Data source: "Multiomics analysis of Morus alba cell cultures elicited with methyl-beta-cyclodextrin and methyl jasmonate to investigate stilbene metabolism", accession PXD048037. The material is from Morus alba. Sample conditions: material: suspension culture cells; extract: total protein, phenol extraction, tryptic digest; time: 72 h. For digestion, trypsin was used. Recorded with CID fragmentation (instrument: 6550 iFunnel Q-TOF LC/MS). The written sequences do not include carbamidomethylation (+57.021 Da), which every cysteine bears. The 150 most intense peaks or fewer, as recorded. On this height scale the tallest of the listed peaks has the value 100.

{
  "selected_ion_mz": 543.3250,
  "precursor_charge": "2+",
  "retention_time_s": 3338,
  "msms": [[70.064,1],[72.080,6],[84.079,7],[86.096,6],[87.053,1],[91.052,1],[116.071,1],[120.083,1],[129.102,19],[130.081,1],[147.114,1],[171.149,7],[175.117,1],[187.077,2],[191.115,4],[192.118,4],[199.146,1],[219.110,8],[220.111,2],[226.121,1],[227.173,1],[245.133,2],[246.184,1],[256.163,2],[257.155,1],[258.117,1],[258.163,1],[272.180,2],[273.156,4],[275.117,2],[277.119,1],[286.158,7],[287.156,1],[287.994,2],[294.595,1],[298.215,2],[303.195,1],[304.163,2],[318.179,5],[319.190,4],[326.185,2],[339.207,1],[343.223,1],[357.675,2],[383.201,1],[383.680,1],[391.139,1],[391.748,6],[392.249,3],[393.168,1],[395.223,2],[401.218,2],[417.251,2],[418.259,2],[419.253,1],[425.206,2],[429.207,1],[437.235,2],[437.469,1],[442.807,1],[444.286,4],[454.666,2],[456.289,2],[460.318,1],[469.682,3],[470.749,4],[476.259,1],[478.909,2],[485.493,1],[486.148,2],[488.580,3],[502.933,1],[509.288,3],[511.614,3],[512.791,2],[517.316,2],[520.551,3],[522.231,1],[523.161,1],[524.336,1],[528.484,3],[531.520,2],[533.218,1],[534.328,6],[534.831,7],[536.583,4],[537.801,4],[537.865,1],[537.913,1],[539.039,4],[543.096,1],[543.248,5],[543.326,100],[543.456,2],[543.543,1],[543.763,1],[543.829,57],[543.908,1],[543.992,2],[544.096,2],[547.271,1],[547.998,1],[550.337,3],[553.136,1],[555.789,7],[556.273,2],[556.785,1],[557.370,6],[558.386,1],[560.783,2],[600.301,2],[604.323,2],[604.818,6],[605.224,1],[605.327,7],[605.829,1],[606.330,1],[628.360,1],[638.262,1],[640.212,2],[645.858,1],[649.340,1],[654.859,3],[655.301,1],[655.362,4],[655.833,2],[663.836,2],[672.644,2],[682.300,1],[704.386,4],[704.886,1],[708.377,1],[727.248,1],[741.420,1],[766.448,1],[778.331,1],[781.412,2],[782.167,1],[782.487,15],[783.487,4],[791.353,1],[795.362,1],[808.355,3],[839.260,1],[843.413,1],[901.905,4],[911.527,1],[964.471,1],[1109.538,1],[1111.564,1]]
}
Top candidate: (+27.99)-FKPQIVAVR (more likely than not, 70%)
Neutral mass: 1084.635 Da
Assignments: 175.12 y1, 444.29 y4, 557.37 y5, 343.22 y6++, 782.49 y7, 391.75 y7++, 304.16 b2, 401.22 b3, 741.42 b6, 911.53 b8, 257.16 y2-NH3, 286.16 b2-H2O, 383.20 b3-H2O, 534.33 precursor-H2O++, 543.33 precursor++, 70.06 imm. P, 72.08 imm. V, 84.08 imm. K-NH3, 86.10 imm. L/I, 120.08 imm. F, 392.25 y7++ isotope, 534.83 precursor-H2O++ isotope, 783.49 y7 isotope